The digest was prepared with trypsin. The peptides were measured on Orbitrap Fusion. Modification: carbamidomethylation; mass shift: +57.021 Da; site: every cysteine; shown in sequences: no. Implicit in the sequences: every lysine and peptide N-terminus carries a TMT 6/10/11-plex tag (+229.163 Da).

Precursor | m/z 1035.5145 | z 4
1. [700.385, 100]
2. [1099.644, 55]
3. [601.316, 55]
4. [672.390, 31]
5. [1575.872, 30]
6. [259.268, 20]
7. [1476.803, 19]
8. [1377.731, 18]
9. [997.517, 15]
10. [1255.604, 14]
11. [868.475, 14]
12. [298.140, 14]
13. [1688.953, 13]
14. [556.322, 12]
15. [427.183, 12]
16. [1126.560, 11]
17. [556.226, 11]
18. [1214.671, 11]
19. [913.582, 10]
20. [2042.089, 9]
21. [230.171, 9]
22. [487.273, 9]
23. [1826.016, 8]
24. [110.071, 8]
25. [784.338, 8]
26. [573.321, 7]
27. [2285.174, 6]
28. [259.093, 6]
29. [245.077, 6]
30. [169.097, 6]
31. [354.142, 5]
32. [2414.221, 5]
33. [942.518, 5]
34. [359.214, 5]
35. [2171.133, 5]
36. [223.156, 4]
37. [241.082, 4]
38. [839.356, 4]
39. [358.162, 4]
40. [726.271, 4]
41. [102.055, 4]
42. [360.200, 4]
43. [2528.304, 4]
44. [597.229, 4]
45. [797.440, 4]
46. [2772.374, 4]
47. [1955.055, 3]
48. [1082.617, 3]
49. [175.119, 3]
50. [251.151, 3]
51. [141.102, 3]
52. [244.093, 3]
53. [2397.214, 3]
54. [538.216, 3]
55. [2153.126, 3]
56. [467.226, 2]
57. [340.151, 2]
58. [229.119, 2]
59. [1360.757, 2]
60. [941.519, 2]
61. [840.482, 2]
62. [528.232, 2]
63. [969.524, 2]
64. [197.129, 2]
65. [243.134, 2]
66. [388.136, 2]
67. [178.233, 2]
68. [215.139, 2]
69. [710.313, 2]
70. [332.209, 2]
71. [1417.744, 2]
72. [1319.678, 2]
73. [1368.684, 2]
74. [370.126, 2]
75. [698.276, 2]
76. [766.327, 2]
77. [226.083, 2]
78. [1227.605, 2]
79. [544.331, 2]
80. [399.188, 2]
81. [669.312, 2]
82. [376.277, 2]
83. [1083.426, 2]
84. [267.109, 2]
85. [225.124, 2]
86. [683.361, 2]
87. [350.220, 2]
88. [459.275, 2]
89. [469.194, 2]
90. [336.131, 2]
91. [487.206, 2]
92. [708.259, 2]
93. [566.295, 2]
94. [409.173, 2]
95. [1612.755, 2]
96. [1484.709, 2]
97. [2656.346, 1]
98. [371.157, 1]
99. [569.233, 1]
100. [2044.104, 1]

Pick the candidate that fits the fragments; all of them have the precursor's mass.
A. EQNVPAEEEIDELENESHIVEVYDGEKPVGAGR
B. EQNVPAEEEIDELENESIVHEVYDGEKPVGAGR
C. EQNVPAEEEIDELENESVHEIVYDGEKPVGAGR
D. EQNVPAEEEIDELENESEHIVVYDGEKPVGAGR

Answer: D, EQNVPAEEEIDELENESEHIVVYDGEKPVGAGR.

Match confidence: firm, 99%
Fragment ions: 700.385 [b4] | 1099.644 [y9] | 601.316 [b3] | 672.390 [a4] | 1575.872 [y13] | 1476.803 [y12] | 1377.731 [y11] | 997.517 [b7] | 1255.604 [b9] | 868.475 [b6] | 298.140 [PAE internal] | 1688.953 [y14] | 556.322 [y6] | 427.183 [PAEE internal] | 1126.560 [b8] | 556.226 [PAEEE internal] | 1214.671 [y10] | 913.582 [y7] | 2042.089 [y17] | 230.171 [intact tag] | 487.273 [b2] | 1826.016 [y15] | 110.071 [imm. H] | 573.321 [a3] | 2285.174 [y19] | 259.093 [EE internal] | 245.077 [DE internal] | 169.097 [PA internal] | 354.142 [SEH internal] | 2414.221 [y20] | 359.214 [b1] | 2171.133 [y18] | 223.156 [HI-CO internal] | 241.082 [EE-H2O internal] | 358.162 [EID internal] | 102.055 [imm. E] | 360.200 [y4] | 797.440 [b5] | 1955.055 [y16] | 1082.617 [y9-NH3] | 175.119 [y1] | 251.151 [HI internal] | 141.102 [PA-CO internal] | 244.093 [EN internal] | 2153.126 [y18-H2O] | 467.226 [SEHI internal] | 340.151 [EID-H2O internal] | 229.119 [ID internal] | 840.482 [a6] | 969.524 [y16-NH3++] | 197.129 [VP internal] | 243.134 [EI internal] | 388.136 [EEE internal] | 215.139 [EI-CO internal] | 1319.678 [y22-H2O++] | 1368.684 [b10] | 370.126 [EEE-H2O internal] | 226.083 [EN-H2O internal] | 1227.605 [b28+++] | 544.331 [GEK internal] | 669.312 [PAEEEI internal] | 267.109 [EH internal] | 225.124 [EI-H2O internal] | 683.361 [b4-NH3] | 350.220 [HIV internal] | 336.131 [SEH-H2O internal] | 487.206 [EEID internal] | 1612.755 [b12] | 2656.346 [y22]